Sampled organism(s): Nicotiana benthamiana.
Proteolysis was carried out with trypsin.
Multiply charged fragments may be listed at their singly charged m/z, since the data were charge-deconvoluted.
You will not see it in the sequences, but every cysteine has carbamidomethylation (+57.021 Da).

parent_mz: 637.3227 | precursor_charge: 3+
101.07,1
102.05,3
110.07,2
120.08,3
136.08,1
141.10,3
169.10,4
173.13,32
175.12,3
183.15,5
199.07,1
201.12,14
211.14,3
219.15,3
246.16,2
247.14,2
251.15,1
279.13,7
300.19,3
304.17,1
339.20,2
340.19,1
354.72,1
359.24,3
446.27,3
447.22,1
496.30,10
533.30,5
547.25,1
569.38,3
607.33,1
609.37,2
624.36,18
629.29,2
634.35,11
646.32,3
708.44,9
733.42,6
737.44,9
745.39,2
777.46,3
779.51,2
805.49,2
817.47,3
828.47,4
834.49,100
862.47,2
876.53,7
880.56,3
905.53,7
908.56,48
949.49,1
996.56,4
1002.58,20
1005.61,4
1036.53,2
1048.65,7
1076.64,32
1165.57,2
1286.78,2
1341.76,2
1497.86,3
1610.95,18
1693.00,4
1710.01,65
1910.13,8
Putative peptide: VFADNVVESSEVTSGLTR (90%)
Modified residues: none
Theoretical neutral mass: 1908.9429 Da
Error: +1.8 ppm
Matched intensity: 10%
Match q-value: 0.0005
Precursor neutral mass: 1908.946 Da
Stretches of unproven order: V1-F2, A3-N5, G15-T17
Explained peaks:
| m/z | ion |
|---|---|
| 175.12 | y1 +R |
| 446.27 | y4 +GLT |
| 533.30 | y5 +S |
| 634.35 | y6 +T |
| 733.42 | y7 +V |
| 862.47 | y8 +E |
| 949.49 | y9 +S |
| 1036.53 | y10 +S |
| 1165.57 | y11 +E |
| 247.14 | b2 +VF |
| 547.25 | b5 +ADN |
| 646.32 | b6 +V |
| 745.39 | b7 +V |
| 629.29 | b6-NH3 |
| 219.15 | a2 |
| 102.05 | immonium E |
| 120.08 | immonium F |